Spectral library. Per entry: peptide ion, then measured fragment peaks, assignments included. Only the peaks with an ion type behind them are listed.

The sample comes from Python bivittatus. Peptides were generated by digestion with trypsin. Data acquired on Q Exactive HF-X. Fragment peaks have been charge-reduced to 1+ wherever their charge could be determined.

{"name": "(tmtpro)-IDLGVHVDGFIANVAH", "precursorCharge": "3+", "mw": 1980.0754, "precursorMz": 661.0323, "ions": [[110.07,999,"imm(H)"],[120.08,59,"imm(F)"],[156.08,622,"y1"],[186.09,19,"int AN"],[209.10,54,"y2-H2O"],[209.14,34,"int VH-CO"],[227.11,190,"y2"],[237.13,27,"int VH"],[285.16,26,"int ANV"],[305.21,39,"whole tag"],[320.12,32,"int DGF"],[326.18,30,"y3"],[352.16,23,"int HVD"],[390.30,22,"a1"],[418.30,70,"b1"],[433.21,18,"int DGFI"],[440.23,21,"y4"],[511.26,38,"y5"],[533.33,176,"b2"],[646.41,44,"b3"],[703.43,313,"b4"],[774.50,92,"a5"],[802.50,418,"b5"],[939.56,280,"b6"],[943.46,25,"y9"],[944.47,25,"y9 13C"],[1024.52,18,"y10-H2O"],[1038.63,99,"b7"],[1042.53,35,"y10"],[1153.65,129,"b8"],[1179.59,19,"y11"],[1210.67,249,"b9"],[1329.75,337,"a10"],[1339.73,20,"b10-H2O"],[1357.74,332,"b10"],[1442.83,57,"a11"],[1470.83,175,"b11"],[1541.86,145,"b12"]]}
Confidence: confident

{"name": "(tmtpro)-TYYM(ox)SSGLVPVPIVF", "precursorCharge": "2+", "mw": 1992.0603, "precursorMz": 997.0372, "ions": [[120.08,27,"imm(F)"],[136.08,33,"imm(Y)"],[166.09,26,"y1"],[169.13,176,"int VP-CO"],[183.15,625,"int PI-CO"],[185.16,28,"int LV-CO"],[197.13,216,"int VP"],[211.14,999,"int PI"],[213.16,46,"int LV"],[265.15,349,"y2"],[294.18,181,"int PVP"],[305.21,31,"whole tag"],[310.21,582,"int LVP"],[406.26,95,"b1"],[407.27,198,"int PVPI"],[475.29,555,"y4"],[506.33,73,"int PVPIV"],[541.33,41,"a2"],[569.33,152,"b2"],[671.41,70,"y6"],[704.39,94,"a3"],[732.39,263,"b3"],[815.42,81,"b4-CH4SO"],[879.42,282,"b4"],[902.46,40,"b5-CH4SO"],[966.45,164,"b5"],[1035.48,50,"b6-H2O"],[1046.51,202,"b7-CH4SO"],[1053.49,71,"b6"],[1092.50,306,"b7-H2O"],[1110.51,419,"b7"],[1159.59,371,"b8-CH4SO"],[1195.60,195,"a8"],[1223.59,576,"b8"],[1258.66,351,"b9-CH4SO"],[1294.66,52,"a9"],[1322.66,507,"b9"]]}
Confidence: confident

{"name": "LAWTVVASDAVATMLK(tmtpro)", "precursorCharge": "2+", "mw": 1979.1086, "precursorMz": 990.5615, "ions": [[159.09,219,"imm(W)"],[300.19,52,"int TVV"],[305.21,161,"whole tag"],[451.32,999,"y1"],[454.24,174,"b4-H2O"],[553.31,196,"b5-H2O"],[564.40,475,"y2"],[571.32,74,"b5"],[695.44,72,"y3"],[741.42,347,"b7"],[796.49,89,"y4"],[867.53,137,"y5"],[966.60,201,"y6"]]}
Confidence: confident

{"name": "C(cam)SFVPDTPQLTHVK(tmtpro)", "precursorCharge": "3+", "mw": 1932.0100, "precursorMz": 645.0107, "ions": [[110.07,308,"imm(H)"],[120.08,607,"imm(F)"],[198.12,39,"int PQ-CO"],[207.11,40,"int SF-CO"],[213.09,155,"int PD"],[220.08,263,"a2"],[226.12,247,"int PQ"],[230.06,268,"b2-H2O"],[235.11,48,"int SF"],[248.07,423,"b2"],[305.21,163,"whole tag"],[314.13,184,"int PDT"],[339.20,141,"int PQL"],[367.14,79,"a3"],[377.13,942,"b3-H2O"],[395.14,999,"b3"],[440.25,74,"int TPQL"],[451.32,820,"y1"],[539.25,63,"int PDTPQ"],[550.39,478,"y2"],[577.31,67,"int PQLTH"],[652.33,47,"int PDTPQL"],[676.38,66,"int PQLTHV"],[687.45,557,"y3"],[788.50,453,"y4"],[901.58,162,"y5"],[1029.64,59,"y6"],[1126.69,652,"y7"],[1209.73,122,"y8-H2O"],[1227.74,293,"y8"],[1342.77,48,"y9"],[1421.80,131,"y10-H2O"],[1439.82,540,"y10"]]}
Confidence: confident

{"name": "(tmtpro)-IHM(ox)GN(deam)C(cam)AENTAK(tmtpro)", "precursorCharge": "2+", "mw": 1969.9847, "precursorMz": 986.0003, "ions": [[110.07,48,"imm(H)"],[305.21,311,"whole tag"],[390.30,378,"a1"],[418.30,728,"b1"],[451.32,494,"y1"],[522.36,222,"y2"],[527.36,335,"a2"],[555.36,434,"b2"],[623.40,160,"y3"],[638.39,113,"b3-CH4SO"],[695.41,53,"b4-CH4SO"],[702.39,100,"b3"],[737.45,106,"y4"],[759.41,47,"b4"],[777.35,96,"y11(2+)"],[810.44,502,"b5-CH4SO"],[866.49,74,"y5"],[874.44,246,"b5"],[937.53,182,"y6"],[970.47,103,"b6-CH4SO"],[977.48,91,"precursor-NH3(2+)"],[1097.56,680,"y7"],[1170.55,88,"b8-CH4SO"],[1212.58,119,"y8"],[1234.55,44,"b8"],[1269.61,216,"y9"],[1284.59,68,"b9-CH4SO"],[1352.64,262,"y10-CH4SO"],[1416.63,72,"y10"],[1456.68,52,"b11-CH4SO"],[1489.70,590,"y11-CH4SO"],[1520.68,48,"b11"],[1553.69,81,"y11"],[1970.99,999,"precursor"]]}
Confidence: confident